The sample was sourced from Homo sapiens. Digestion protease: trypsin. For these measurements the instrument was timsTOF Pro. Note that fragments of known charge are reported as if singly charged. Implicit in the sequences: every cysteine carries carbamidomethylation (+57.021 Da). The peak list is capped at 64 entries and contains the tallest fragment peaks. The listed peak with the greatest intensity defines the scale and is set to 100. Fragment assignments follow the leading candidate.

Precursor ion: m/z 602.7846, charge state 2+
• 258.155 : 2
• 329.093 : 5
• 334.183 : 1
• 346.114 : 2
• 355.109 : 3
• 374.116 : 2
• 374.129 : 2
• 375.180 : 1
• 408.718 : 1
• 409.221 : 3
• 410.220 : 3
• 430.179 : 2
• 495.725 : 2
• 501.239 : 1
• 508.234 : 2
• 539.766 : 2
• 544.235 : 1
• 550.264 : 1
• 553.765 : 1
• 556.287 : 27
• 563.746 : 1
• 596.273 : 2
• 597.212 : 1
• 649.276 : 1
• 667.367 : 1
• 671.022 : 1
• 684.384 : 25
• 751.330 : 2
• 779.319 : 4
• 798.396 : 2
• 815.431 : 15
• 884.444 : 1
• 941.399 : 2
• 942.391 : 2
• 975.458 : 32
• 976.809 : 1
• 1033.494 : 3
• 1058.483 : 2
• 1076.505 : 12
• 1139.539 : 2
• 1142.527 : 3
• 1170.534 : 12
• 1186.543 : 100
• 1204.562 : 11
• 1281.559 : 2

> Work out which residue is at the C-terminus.
Arginine, written R.

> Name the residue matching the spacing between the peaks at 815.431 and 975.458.
The gap equals 160.027 and corresponds to cysteine (C) with carbamidomethylation, which has a residue mass of 160.031.

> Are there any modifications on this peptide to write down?
No, none to report.

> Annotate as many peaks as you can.
mz,ion
409.22,y3
556.29,y4
684.38,y5
815.43,y6
975.46,y7
1076.51,y8
649.28,b5
667.37,y5-NH3
334.18,y5-NH3(2+)
798.40,y6-NH3
1058.48,y8-H2O
779.32,b6-NH3
941.40,b7-H2O
942.39,b7-NH3
1204.56,precursor

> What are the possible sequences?
QTCMKFYAR, 0.99